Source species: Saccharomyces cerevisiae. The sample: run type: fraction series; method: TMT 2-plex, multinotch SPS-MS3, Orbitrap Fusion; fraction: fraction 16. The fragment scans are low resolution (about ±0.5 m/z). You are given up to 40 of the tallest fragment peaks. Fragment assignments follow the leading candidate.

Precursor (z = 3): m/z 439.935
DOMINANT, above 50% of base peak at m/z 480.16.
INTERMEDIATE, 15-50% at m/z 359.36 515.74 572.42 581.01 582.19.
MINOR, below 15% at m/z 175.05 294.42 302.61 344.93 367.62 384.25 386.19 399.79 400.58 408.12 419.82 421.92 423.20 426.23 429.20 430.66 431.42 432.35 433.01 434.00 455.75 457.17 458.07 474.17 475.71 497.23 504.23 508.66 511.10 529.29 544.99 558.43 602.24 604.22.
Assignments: no assignments
Leading candidate: unknown